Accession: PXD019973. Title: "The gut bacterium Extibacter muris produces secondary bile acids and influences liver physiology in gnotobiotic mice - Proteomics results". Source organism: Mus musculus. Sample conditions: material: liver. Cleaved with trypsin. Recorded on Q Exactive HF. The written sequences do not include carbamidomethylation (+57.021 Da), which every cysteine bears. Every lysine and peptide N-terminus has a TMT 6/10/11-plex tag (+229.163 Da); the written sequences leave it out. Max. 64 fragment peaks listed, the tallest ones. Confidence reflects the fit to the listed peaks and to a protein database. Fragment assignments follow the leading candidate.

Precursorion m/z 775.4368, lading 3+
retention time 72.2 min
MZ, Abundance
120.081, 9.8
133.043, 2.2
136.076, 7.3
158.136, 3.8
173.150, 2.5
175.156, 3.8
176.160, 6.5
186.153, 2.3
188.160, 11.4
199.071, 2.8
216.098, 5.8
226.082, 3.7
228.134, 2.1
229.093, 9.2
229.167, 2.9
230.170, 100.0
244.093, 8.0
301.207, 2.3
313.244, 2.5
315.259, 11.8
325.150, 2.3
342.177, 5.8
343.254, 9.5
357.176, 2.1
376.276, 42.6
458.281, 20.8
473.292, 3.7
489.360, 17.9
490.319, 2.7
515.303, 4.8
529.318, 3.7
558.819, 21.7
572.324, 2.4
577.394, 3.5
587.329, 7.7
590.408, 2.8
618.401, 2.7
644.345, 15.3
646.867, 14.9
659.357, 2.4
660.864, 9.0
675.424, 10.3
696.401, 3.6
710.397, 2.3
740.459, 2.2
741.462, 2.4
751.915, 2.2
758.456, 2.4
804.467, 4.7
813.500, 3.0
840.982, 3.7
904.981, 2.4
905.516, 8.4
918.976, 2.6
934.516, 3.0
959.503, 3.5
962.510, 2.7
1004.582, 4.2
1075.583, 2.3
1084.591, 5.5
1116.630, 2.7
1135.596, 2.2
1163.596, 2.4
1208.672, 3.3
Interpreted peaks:
- 376.276: y1 +K
- 489.360: y2 +L
- 618.401: y3 +E
- 675.424: y4 +G
- 804.467: y5 +E
- 905.516: y6 +T
- 1004.582: y7 +V
- 1208.672: y9 +GF
- 840.982: y11^2 +KD
- 343.254: b1 +I
- 458.281: b2 +D
- 529.318: b3 +A
- 644.345: b4 +D
- 1116.630: b6 +KD
- 558.819: b6^2
- 587.329: b7^2 +G
- 660.864: b8^2 +F
- 710.397: b9^2 +V
- 751.915: b10-H2O^2
- 315.259: a1
- 473.292: int. DK
- 659.357: int. DADK
- 120.081: immonium F
- 230.170: tag ion
Peptide matches:
1. IDADKDGFVTEGELK 0.99
Modifications: only the fixed ones | Molecular formula: C95[13C]12H173N20[15N]3O33 | Monoisotopic mass: 2323.2880 Da | Precursor error: +0.3 ppm | Bond coverage: 13 of 14 | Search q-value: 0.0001 | Protein's organism: Mus musculus | Order not shown by the fragments: K5-D6